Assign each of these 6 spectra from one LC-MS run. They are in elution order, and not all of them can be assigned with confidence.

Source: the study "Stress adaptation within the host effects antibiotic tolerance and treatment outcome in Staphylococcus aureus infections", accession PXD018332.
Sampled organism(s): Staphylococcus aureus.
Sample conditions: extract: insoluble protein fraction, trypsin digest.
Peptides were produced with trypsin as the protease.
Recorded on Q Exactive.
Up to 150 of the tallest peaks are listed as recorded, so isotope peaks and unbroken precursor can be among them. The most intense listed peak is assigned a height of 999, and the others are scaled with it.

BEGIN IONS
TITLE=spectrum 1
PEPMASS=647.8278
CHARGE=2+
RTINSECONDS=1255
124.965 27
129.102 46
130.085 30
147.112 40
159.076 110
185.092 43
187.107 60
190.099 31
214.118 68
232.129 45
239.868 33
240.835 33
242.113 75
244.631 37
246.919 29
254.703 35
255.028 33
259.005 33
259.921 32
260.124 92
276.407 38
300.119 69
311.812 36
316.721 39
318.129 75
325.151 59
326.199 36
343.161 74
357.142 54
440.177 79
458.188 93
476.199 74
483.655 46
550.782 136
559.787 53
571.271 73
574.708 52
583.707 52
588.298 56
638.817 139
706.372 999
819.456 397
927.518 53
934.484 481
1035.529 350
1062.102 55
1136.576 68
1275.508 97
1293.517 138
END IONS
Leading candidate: TGTTDIGSNTTVK - 99%
Peak labels: 129.102 (y1-H2O), 130.085 (y1-NH3), 147.112 (y1), 159.076 (b2), 232.129 (a3), 242.113 (b3-H2O), 260.124 (b3), 300.119 (internal TTD-H2O), 318.129 (internal TTD), 343.161 (b4-H2O), 458.188 (b5-H2O), 476.199 (b5), 559.787 (y11-H2O++), 571.271 (b6-H2O), 588.298 (y12-H2O++), 638.817 (p-H2O++), 706.372 (y7), 819.456 (y8), 934.484 (y9), 1035.529 (y10), 1136.576 (y11)

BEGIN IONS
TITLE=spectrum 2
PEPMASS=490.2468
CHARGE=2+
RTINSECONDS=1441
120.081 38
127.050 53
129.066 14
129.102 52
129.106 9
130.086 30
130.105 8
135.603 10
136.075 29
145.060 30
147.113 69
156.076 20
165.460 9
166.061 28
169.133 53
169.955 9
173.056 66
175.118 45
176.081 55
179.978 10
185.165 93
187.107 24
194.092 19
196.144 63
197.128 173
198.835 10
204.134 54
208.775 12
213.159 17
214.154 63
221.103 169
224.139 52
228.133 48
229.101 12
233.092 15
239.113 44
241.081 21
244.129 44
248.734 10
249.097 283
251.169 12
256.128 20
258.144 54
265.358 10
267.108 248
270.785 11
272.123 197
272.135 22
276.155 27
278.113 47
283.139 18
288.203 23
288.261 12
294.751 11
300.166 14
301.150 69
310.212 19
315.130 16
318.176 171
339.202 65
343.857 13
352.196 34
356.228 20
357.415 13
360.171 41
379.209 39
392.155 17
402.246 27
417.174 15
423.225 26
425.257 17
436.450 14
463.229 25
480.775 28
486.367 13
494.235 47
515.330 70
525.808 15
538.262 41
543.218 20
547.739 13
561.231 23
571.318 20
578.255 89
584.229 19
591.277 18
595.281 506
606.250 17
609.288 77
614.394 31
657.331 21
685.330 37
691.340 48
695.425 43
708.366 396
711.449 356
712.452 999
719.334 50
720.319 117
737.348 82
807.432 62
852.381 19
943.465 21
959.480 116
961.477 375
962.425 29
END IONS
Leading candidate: GDVINYNGK - 99%
Peak labels: 129.102 (y1-H2O), 130.086 (y1-NH3), 130.105 (y1-H2O M+1), 136.075 (immonium Y), 145.060 (a2), 147.113 (y1), 173.056 (b2), 187.107 (y2-NH3), 204.134 (y2), 244.129 (a3), 272.123 (b3), 300.166 (y3-H2O), 301.150 (y3-NH3), 318.176 (y3), 392.155 (internal NYN), 578.255 (y5-NH3), 595.281 (y5), 691.340 (y6-NH3), 708.366 (y6), 807.432 (y7)
Probably co-isolated: EHPVLLNR (2+, m/z 489.28): 175.118 (y1), 267.108 (b2), 402.246 (y3), 463.229 (b4), 515.330 (y4), 614.394 (y5), 711.449 (y6)

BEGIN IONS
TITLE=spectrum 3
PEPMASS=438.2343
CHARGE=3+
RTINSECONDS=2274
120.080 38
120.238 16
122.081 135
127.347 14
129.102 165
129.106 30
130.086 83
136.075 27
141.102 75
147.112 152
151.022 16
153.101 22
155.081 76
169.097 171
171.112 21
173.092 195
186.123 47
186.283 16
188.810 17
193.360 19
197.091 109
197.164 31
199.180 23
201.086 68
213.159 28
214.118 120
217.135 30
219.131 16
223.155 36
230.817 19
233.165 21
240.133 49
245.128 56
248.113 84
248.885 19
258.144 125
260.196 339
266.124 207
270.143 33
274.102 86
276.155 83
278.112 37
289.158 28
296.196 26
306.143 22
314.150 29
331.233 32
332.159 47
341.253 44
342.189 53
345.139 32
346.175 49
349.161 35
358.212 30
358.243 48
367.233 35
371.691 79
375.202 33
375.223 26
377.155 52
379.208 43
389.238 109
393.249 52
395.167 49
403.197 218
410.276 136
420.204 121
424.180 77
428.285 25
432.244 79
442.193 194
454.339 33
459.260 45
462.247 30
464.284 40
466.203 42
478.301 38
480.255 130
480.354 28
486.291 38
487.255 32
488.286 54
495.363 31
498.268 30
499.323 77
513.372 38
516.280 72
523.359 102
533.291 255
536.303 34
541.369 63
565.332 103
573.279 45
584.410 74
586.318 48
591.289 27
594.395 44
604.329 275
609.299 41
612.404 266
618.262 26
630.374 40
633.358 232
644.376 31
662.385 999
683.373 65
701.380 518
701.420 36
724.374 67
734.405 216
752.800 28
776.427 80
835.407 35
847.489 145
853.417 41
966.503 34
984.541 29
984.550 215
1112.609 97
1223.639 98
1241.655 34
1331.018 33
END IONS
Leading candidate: AEGAHITPFIEK - 99%
Peak labels: 120.080 (immonium F), 129.102 (y1-H2O), 130.086 (y1-NH3), 147.112 (y1), 173.092 (a2), 201.086 (b2), 258.144 (y2-H2O), 266.124 (internal GAH), 276.155 (y2), 346.175 (internal TPF), 358.212 (internal PFI), 379.208 (internal GAHI), 389.238 (y3), 395.167 (internal EGAH), 459.260 (internal ITPF), 466.203 (b5), 487.255 (internal PFIE), 536.303 (y4), 633.358 (y5), 734.405 (y6), 847.489 (y7), 984.550 (y8), 1112.609 (y10), 1223.639 (y11-H2O), 1241.655 (y11)
Probably co-isolated: KVLISAPATGDLK (3+, m/z 438.27): 260.196 (y2), 341.253 (b3), 375.223 (y3), 432.244 (y4), 454.339 (b4), 533.291 (y5), 541.369 (b5), 604.329 (y6), 612.404 (b6), 701.380 (y7)

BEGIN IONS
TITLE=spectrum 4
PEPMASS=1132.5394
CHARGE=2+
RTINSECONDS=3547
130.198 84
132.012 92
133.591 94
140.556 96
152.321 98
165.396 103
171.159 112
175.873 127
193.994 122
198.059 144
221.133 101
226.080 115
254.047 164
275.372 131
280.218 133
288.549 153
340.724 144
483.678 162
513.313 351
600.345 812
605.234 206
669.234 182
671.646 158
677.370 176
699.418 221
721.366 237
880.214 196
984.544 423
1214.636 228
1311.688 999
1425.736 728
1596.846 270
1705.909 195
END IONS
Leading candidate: M(ox)MGEGFGINPTEGEVVSPIAGR - 50%; else MM(ox)GEGFGINPTEGEVVSPIAGR - 40%
The site of the modification is ambiguous.
Peak labels for the leading candidate: 513.313 (y5), 600.345 (y6), 605.234 (b6-CH4SO), 669.234 (b6), 699.418 (y7), 984.544 (y10), 1214.636 (y12), 1311.688 (y13), 1425.736 (y14)

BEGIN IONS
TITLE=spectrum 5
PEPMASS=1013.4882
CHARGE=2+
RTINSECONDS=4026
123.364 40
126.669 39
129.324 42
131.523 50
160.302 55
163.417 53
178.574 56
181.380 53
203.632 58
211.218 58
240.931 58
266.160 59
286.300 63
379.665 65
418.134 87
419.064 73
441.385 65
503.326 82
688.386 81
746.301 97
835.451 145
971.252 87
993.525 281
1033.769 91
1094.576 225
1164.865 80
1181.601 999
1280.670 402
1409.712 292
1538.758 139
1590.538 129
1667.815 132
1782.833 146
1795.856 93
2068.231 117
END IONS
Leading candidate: LMDGAEEVSTSAFADELIK - 90%
Peak labels: 688.386 (y6), 746.301 (b7), 835.451 (y7), 993.525 (y9), 1094.576 (y10), 1181.601 (y11), 1280.670 (y12), 1409.712 (y13), 1538.758 (y14)

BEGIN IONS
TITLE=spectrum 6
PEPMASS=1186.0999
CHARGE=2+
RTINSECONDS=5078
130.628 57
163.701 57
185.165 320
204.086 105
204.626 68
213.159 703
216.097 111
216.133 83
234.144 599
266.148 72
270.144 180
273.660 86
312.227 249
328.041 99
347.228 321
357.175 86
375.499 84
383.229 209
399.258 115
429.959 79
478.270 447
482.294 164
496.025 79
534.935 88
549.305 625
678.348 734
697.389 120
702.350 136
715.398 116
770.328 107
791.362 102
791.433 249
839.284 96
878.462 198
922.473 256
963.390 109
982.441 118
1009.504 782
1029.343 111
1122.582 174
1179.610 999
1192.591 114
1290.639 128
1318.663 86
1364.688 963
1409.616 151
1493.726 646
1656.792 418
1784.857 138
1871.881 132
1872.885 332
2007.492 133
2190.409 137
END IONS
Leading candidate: LVVSTSQYEGQGLSMIEAMISK - 99%
Peak labels: 185.165 (a2), 213.159 (b2), 216.097 (internal SQ), 216.133 (y2-H2O), 234.144 (y2), 312.227 (b3), 347.228 (y3), 399.258 (b4), 478.270 (y4), 482.294 (b5-H2O), 549.305 (y5), 678.348 (y6), 697.389 (b7-H2O), 715.398 (b7), 791.433 (y7), 878.462 (b8), 922.473 (y8), 1009.504 (y9), 1122.582 (y10), 1179.610 (y11), 1192.591 (b11), 1290.639 (y12-NH3), 1364.688 (y13), 1493.726 (y14), 1656.792 (y15), 1784.857 (y16), 1871.881 (y17)